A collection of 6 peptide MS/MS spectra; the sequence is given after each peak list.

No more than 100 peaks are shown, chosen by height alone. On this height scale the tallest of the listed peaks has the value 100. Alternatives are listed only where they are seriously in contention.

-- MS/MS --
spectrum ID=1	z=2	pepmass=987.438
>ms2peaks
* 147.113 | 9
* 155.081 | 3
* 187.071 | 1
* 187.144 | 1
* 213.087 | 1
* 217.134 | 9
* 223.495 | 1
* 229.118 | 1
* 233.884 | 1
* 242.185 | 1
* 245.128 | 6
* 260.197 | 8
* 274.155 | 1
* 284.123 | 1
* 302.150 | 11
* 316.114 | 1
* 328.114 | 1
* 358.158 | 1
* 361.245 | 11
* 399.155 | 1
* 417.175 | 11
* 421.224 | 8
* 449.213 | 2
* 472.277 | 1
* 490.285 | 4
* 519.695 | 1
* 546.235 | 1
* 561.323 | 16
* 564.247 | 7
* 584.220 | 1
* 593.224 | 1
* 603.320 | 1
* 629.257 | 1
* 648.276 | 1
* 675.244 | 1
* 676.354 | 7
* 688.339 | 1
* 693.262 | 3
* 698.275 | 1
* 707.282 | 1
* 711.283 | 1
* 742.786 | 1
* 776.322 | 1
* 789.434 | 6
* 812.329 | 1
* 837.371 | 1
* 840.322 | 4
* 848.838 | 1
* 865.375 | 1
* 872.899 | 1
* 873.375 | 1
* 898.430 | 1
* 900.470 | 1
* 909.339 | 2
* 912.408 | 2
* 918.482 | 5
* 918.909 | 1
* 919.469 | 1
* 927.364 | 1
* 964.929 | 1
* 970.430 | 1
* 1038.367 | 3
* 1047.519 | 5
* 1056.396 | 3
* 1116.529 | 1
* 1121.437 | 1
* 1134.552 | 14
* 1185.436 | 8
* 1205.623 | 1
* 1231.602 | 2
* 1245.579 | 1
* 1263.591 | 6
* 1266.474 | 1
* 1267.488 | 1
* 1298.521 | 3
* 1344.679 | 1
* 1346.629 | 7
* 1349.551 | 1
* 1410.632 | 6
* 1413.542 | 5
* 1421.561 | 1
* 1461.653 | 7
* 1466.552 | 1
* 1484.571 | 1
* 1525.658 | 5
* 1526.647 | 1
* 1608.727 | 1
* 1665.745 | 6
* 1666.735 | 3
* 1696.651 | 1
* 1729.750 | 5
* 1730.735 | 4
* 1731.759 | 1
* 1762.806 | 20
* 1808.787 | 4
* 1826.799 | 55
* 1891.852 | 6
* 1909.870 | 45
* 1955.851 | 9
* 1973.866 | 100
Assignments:
mz,ion
147.113,y1
260.197,y2
361.245,y3
490.285,y4
561.323,y5
676.354,y6
789.434,y7
918.482,y8
1047.519,y9
1134.552,y10
1263.591,y11
1410.632,y12
1525.658,y13
1729.750,y15
865.375,y15^2
1826.799,y16
245.128,b2
302.150,b3
449.213,b4
564.247,b5
711.283,b6
840.322,b7
927.364,b8
1056.396,b9
1185.436,b10
1298.521,b11
1413.542,b12
1484.571,b13
242.185,y2-H2O
472.277,y4-H2O
900.470,y8-H2O
1116.529,y10-H2O
1245.579,y11-H2O
1346.629,y12-CH4SO
1461.653,y13-CH4SO
1608.727,y14-CH4SO
1665.745,y15-CH4SO
1762.806,y16-CH4SO
1808.787,y16-H2O
546.235,b5-H2O
693.262,b6-H2O
776.322,b7-CH4SO
909.339,b8-H2O
1121.437,b10-CH4SO
1349.551,b12-CH4SO
1696.651,b15-H2O
217.134,a2
274.155,a3
421.224,a4
812.329,a7
1973.866,precursor
155.081,internal PG
187.071,internal DA
229.118,internal LD
316.114,internal DAE
358.158,internal ELD
417.175,internal PGFD
1666.735,y15-CH4SO 13C
Leading candidate: FPGFDM[+15.9949]ESEELDAETLK (secure)
Molecular formula: C86H128N18O33S
Cleavages seen: 16 of 16

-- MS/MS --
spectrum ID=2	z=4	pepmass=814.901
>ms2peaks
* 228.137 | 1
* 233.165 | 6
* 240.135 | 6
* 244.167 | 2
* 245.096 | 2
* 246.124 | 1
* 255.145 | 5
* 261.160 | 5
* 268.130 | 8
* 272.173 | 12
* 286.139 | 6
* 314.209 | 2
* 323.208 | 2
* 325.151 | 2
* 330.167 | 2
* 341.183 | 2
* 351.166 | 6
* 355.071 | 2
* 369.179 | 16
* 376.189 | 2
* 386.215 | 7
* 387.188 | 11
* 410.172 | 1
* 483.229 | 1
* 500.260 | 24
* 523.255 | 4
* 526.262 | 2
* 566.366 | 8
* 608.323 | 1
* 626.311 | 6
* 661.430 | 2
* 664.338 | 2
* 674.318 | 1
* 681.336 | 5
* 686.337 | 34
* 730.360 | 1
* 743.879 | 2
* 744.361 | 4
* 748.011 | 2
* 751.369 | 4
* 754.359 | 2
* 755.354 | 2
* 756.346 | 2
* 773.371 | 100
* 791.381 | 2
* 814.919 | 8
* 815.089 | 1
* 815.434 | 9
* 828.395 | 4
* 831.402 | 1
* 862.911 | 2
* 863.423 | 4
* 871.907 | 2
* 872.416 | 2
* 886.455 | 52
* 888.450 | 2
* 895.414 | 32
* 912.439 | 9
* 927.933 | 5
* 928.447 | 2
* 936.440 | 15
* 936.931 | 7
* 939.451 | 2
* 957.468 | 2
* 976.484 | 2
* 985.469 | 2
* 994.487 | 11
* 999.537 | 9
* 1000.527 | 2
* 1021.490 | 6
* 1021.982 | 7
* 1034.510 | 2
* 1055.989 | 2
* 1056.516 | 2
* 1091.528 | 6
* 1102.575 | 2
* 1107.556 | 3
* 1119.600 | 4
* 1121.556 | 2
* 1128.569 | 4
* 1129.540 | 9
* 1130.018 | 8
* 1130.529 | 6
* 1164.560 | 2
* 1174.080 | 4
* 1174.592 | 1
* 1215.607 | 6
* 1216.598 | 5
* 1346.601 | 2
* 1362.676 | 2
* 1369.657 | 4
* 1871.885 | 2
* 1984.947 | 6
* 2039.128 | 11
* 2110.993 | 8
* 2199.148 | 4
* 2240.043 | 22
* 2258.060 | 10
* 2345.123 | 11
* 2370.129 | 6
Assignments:
mz,ion
272.173,y2
386.215,y3
500.260,y4
686.337,y5
773.371,y6
886.455,y7
999.537,y8
1128.569,y9
1215.607,y10
1362.676,y11
2345.123,y19
957.468,y25^3
286.139,b3
387.188,b4
626.311,b7
912.439,b10
1021.490,b19^2
681.336,b19^3
2258.060,b21
1129.540,b21^2
255.145,y2-NH3
483.229,y4-NH3
755.354,y6-H2O
756.346,y6-NH3
1164.560,y19-NH3^2
268.130,b3-H2O
369.179,b4-H2O
895.414,b10-NH3
939.451,b18-NH3^2
2110.993,b20-H2O
1055.989,b20-H2O^2
2240.043,b21-H2O
240.135,internal PAA
314.209,internal LLS
330.167,internal SEL
341.183,internal TPAA
526.262,internal PAATGQ
Leading candidate: TPSTPAATGQPLTHYHSFFSELLSWNNPR (secure)
Molecular formula: C148H214N40O44
Cleavages seen: 14 of 28

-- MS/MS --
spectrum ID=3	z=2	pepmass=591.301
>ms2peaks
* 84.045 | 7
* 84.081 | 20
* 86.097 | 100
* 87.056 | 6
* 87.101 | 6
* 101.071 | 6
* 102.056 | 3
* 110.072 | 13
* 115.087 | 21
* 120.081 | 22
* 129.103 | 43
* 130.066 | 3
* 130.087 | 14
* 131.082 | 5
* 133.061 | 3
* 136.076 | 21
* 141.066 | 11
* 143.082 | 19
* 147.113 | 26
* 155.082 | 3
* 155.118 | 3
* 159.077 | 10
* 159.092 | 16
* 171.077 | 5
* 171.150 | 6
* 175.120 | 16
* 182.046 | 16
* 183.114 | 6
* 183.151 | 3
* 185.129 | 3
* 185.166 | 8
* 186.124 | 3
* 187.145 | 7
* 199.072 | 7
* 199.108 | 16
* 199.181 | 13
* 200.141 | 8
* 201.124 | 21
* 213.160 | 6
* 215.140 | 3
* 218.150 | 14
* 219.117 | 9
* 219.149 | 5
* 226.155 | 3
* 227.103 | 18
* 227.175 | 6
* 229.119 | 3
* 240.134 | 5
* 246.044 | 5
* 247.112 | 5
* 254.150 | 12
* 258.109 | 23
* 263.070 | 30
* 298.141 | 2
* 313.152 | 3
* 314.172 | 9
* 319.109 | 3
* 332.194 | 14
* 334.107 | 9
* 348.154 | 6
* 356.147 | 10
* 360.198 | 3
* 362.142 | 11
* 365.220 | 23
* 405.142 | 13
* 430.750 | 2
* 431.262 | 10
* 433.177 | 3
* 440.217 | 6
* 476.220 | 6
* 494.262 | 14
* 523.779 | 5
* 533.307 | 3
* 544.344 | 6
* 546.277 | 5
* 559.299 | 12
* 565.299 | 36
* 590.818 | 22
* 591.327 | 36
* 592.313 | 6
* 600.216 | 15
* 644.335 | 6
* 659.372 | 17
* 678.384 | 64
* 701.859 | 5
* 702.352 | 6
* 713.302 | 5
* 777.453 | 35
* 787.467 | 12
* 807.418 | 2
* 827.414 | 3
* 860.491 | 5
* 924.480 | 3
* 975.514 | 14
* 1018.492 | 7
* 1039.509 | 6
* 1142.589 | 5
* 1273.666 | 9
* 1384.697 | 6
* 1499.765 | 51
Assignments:
mz,ion
147.113,y1
218.150,y2
365.220,y3
494.262,y4
565.299,y5
678.384,y6
777.453,y7
924.480,y8
1039.509,y9
143.082,b2
258.109,b3
405.142,b4
129.103,y1-H2O
130.087,y1-NH3
200.141,y2-H2O
201.124,y2-NH3
860.491,y8-CH4SO
975.514,y9-CH4SO
440.217,b5-CH4SO
115.087,a2
559.299,precursor-CH4SO^2
314.172,internal LAE
334.107,internal ADM[+15.9949]
348.154,internal AEF
360.198,internal M[+15.9949]VL
433.177,internal ADM[+15.9949]V
84.045,E-H2O immonium
84.081,K-NH3 immonium
86.097,L/I immonium
102.056,E immonium
120.081,F immonium
87.101,L/I immonium 13C
Leading candidate: AADM[+15.9949]VLAEFAK (probable)
Molecular formula: C52H84N12O17S
Cleavages seen: 9 of 10

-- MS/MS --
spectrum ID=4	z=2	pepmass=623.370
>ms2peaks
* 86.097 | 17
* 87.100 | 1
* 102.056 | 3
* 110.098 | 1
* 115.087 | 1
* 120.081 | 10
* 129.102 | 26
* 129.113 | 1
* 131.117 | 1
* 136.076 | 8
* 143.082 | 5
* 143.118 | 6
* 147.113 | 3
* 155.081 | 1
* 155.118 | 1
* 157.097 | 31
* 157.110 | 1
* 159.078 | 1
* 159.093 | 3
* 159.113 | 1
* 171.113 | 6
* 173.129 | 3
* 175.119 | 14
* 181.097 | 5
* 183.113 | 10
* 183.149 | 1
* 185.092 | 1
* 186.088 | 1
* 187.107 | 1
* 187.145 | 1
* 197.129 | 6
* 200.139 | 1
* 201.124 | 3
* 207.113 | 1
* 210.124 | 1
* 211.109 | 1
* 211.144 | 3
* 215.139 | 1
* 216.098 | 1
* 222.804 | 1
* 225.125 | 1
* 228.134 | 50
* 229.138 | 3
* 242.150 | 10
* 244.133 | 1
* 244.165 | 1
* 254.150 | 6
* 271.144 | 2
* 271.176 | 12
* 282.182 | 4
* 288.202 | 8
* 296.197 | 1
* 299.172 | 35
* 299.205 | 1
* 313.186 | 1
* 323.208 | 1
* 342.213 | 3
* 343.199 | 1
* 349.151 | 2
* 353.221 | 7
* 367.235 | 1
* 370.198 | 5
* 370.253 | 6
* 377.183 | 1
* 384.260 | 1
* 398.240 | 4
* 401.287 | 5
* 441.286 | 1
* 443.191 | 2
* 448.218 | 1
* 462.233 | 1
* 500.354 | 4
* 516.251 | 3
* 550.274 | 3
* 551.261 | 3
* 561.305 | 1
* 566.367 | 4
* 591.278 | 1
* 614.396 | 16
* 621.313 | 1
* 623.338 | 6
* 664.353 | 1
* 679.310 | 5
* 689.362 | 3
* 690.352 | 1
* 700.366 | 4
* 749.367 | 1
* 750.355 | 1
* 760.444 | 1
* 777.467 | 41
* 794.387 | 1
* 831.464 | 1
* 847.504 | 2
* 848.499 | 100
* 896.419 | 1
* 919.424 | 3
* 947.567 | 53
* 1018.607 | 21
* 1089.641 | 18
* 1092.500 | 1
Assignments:
mz,ion
175.119,y1
288.202,y2
401.287,y3
500.354,y4
614.396,y5
777.467,y6
848.499,y7
947.567,y8
1018.607,y9
1089.641,y10
157.097,b2
228.134,b3
299.172,b4
398.240,b5
271.176,y2-NH3
384.260,y3-NH3
210.124,b3-H2O
129.102,a2
200.139,a3
115.087,internal AA-CO
143.082,internal AA
143.118,internal VA-CO
171.113,internal VA
242.150,internal VAA
313.186,internal AAVA
349.151,internal AYN
377.183,internal YNV
448.218,internal VAYN
86.097,L/I immonium
129.113,R immonium
136.076,Y immonium
87.100,L/I immonium 13C
229.138,b3 13C
Leading candidate: GVAAVAYNVLLR (secure)
Molecular formula: C57H96N16O15
Cleavages seen: 10 of 11

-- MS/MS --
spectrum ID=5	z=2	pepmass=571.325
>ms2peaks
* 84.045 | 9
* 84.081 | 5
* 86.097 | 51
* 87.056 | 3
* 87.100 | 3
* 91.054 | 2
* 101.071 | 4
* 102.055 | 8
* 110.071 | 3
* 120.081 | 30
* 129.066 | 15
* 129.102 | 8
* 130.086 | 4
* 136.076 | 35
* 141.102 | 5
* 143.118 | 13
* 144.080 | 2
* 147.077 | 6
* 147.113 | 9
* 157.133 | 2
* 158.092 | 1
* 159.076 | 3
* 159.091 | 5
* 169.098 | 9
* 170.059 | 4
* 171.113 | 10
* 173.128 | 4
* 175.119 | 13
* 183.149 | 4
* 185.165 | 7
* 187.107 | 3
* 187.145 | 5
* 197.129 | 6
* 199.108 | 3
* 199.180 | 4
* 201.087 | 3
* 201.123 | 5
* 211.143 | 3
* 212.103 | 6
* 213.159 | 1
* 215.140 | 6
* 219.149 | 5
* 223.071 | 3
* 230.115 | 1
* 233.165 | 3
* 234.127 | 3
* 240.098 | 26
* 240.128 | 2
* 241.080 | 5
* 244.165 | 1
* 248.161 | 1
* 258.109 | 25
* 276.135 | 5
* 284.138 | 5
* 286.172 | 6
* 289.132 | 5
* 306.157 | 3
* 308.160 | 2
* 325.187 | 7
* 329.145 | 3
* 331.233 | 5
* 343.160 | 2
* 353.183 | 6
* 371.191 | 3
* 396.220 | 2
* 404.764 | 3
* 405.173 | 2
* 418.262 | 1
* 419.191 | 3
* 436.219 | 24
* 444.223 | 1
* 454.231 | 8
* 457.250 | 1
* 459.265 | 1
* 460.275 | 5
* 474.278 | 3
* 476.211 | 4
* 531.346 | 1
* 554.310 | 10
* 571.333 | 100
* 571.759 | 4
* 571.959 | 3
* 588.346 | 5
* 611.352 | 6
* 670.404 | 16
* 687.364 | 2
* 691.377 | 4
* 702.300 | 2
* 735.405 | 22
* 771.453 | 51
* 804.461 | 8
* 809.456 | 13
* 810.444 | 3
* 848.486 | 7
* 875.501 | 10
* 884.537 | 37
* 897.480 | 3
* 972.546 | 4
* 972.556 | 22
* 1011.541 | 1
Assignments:
mz,ion
175.119,y1
474.278,y3
286.172,y4^2
670.404,y5
771.453,y6
884.537,y7
258.109,b2
371.191,b3
158.092,y1-NH3
554.310,y4-NH3
240.098,b2-H2O
241.080,b2-NH3
353.183,b3-H2O
454.231,b4-H2O
102.055,a1
230.115,a2
84.045,E-H2O immonium
86.097,L/I immonium
101.071,Q immonium
159.091,W immonium
87.100,L/I immonium 13C
Leading candidate: EQITVPWIR (probable)
Molecular formula: C53H84N14O14
Cleavages seen: 6 of 8

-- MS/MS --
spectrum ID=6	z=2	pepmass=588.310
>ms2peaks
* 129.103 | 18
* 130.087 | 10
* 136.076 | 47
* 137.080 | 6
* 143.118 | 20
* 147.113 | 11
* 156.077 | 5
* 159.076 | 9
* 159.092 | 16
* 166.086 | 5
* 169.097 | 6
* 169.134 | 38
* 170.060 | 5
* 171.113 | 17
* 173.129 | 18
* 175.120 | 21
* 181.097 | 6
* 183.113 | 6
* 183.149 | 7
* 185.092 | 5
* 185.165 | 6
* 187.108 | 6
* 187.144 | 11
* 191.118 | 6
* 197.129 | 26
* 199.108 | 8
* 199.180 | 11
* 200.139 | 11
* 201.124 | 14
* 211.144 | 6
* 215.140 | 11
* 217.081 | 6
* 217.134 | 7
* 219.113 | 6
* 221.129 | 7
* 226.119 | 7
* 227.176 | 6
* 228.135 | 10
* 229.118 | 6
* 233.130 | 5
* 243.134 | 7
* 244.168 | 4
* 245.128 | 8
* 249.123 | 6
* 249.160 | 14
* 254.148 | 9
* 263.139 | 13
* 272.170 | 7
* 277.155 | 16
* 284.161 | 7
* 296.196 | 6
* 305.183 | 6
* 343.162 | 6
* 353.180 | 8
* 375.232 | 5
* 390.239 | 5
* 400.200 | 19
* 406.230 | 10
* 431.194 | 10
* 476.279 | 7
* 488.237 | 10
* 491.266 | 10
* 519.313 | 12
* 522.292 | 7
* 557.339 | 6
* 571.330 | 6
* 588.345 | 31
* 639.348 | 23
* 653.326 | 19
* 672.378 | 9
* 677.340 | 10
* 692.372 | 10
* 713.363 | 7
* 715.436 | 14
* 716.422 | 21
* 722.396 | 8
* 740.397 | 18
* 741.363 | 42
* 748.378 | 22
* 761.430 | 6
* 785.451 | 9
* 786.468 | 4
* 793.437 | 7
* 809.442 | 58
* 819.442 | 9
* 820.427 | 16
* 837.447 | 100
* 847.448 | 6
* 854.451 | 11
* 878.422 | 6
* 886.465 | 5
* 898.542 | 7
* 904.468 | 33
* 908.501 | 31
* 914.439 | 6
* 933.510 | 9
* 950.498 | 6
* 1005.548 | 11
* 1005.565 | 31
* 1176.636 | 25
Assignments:
mz,ion
147.113,y1
305.183,y3
491.266,y4
677.340,y5
748.378,y6
847.448,y7
904.468,y8
159.076,b2
129.103,y1-H2O
130.087,y1-NH3
886.465,y8-H2O
254.148,b3-H2O
244.168,a3
159.092,W immonium
Leading candidate: SAIGVAWWGTK (probable)
Molecular formula: C56H82N14O14
Cleavages seen: 8 of 10

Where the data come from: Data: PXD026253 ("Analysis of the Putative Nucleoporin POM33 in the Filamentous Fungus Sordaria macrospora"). Biological source: Sordaria macrospora. Protein digestion was performed with trypsin. Data acquired on Q Exactive HF. The peak lists were processed by MaxQuant, which moves fragments of known charge to their 1+ m/z.